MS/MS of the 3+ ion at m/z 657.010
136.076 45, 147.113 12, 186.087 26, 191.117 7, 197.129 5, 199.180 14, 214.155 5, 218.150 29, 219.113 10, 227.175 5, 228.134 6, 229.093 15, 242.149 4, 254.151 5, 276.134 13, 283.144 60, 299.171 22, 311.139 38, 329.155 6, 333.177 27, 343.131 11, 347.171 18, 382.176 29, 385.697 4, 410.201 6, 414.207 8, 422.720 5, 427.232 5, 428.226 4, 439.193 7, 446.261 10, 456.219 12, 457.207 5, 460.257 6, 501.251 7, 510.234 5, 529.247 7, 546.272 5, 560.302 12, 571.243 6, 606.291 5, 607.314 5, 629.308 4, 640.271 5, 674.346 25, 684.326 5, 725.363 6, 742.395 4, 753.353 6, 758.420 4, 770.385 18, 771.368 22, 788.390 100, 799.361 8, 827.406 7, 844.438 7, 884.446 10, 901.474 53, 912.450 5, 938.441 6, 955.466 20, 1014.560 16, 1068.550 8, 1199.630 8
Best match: YFAFQLGQLINNNIDAK
Reliability: high
Intensity explained: 86%; Backbone bonds with an ion: 14 of 16; Protein's organism: Psylliodes chrysocephalus; Measured neutral mass: 1968.008 Da
Interpreted peaks:
mz,ion
147.113,y1
218.150,y2
333.177,y3
446.261,y4
560.302,y5
674.346,y6
788.390,y7
901.474,y8
1014.560,y9
1199.630,y11
311.139,b2
382.176,b3
529.247,b4
770.385,b6
827.406,b7
955.466,b8
1068.550,b9
771.368,y7-NH3
385.697,y7-H2O(2+)
884.446,y8-NH3
640.271,b5-NH3
753.353,b6-NH3
938.441,b8-NH3
283.144,a2
501.251,a4
742.395,a6
186.087,int(GQ)
191.117,int(FA-CO)
199.180,int(LI-CO)
214.155,int(QL-CO)
219.113,int(FA)
227.175,int(LI)
228.134,int(IN)
229.093,int(NN)
242.149,int(QL)
276.134,int(FQ)
299.171,int(QLG)
347.171,int(AFQ)
427.232,int(QLGQ)
456.219,int(INNN)
457.207,int(NNID)
460.257,int(AFQL)
136.076,imm. Y

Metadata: Sample source (organism): Psylliodes chrysocephalus. Conditions of this sample: material: whole body, adult females (pool of 4). Protease for the digest: trypsin. Instrument = Q Exactive; fragmentation = HCD.